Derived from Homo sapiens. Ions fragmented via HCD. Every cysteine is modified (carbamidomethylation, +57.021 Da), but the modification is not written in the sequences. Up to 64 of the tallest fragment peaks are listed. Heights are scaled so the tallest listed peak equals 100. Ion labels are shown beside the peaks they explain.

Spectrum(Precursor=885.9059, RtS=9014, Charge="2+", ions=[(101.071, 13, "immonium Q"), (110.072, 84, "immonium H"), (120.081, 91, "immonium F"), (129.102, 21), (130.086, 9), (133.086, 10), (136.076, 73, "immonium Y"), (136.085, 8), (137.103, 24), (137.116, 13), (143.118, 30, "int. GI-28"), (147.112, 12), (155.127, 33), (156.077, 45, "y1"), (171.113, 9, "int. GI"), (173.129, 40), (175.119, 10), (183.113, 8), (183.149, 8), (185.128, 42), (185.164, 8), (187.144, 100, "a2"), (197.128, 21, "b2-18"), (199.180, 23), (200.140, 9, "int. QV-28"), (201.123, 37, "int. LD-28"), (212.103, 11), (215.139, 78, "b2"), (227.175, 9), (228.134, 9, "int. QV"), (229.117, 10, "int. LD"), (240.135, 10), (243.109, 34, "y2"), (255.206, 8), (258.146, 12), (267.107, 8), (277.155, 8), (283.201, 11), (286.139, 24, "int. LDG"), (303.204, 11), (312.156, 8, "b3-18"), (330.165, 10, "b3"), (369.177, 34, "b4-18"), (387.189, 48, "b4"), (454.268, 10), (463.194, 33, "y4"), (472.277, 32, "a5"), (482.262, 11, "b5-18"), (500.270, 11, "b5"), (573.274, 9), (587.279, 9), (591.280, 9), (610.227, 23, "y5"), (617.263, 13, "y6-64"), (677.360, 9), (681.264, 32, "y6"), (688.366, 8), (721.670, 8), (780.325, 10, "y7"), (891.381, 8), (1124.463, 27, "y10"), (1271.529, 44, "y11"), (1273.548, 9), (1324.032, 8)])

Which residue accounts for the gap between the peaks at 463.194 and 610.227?
The distance between the peaks is 147.033, which fits the residue mass of methionine (M) with oxidation, 147.035.

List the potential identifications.
TLDGIFSEQVAM[Oxidation]GYSH
Conf.: almost certain, 99%
Also possible: none close

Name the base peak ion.
m/z 187.144 is assigned as a2, that is, the first 2 residues (TL), charge 1+, minus CO.

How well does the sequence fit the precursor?
The theoretical value, m/z 885.9038, yields a relative error of +2.4 ppm.

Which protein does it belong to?
Protein RCC2 (RCC2, Q9P258), residues 480 to 495.